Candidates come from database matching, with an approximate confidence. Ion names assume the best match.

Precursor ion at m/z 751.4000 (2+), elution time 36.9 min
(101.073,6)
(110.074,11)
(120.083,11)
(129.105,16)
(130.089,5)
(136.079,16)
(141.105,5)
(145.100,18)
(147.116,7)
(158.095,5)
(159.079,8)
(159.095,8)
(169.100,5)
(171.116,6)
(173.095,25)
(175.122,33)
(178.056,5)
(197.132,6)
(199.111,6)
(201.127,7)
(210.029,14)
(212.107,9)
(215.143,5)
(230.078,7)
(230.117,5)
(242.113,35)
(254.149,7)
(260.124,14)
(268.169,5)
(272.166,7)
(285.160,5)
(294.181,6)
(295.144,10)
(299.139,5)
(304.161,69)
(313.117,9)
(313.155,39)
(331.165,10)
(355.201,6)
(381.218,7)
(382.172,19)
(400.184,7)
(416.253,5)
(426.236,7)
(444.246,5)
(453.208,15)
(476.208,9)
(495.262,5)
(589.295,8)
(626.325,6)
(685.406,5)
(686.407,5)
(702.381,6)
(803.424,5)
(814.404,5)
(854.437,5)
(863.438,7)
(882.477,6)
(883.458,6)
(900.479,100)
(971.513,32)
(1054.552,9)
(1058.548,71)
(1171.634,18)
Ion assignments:
175.12: y1
304.16: y2
476.21: y4
589.30: y5
702.38: y6
803.42: y7
900.48: y8
971.51: y9
1058.55: y10
1171.63: y11
173.10: b2
260.12: b3
331.17: b4
444.25: b5
158.10: y1-NH3
882.48: y8-H2O
883.46: y8-NH3
242.11: b3-H2O
313.16: b4-H2O
426.24: b5-H2O
145.10: a2
416.25: a5
Proposed peptide: TASALSAPTLLGDER
Confidence: 99%
Modifications: none | Chemical formula: C63H108N18O24 | Matched intensity: 62% | Observed mass: 1500.785 Da | Stretches of unproven order: T1-A2, G12-D13

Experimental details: Sample species: Homo sapiens. How were the ions fragmented? By HCD.